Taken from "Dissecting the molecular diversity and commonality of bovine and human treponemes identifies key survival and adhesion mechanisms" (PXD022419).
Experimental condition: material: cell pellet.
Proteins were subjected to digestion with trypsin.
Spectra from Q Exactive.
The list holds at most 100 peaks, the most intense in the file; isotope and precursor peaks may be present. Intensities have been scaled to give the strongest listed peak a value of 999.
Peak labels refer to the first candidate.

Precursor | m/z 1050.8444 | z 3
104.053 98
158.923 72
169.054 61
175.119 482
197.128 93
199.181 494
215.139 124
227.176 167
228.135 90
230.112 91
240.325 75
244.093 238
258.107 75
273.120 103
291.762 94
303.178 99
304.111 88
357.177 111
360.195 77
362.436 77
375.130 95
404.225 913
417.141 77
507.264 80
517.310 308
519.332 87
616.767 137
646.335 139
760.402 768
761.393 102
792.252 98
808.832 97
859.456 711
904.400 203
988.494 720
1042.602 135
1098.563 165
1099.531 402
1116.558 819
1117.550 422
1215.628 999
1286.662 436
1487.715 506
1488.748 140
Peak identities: 175.119: y1 +R | 303.178: y2 +Q | 404.225: y3 +T | 517.310: y4 +I | 760.402: y6 +NE | 859.456: y7 +V | 988.494: y8 +E | 1116.558: y9 +Q | 1215.628: y10 +V | 1286.662: y11 +A | 1487.715: y13 +SN | 1098.563: y9-18 | 1099.531: y9-17 | 197.128: IT-18 internal | 215.139: IT internal | 228.135: VQ internal | 230.112: TQ internal | 244.093: NE internal | 258.107: QE internal | 273.120: SNA internal | 304.111: TDS internal | 357.177: VQE internal | 375.130: MNE internal | 104.053: imm(M)
Peptide candidates: {"VITDSMNEM[+15.9949]ASGAVQISNAVQEVNEITQR": 0.45, "VITDSM[+15.9949]NEMASGAVQISNAVQEVNEITQR": 0.45}
Same sequence; the site is what is uncertain.
Precursor neutral mass: 3149.511 Da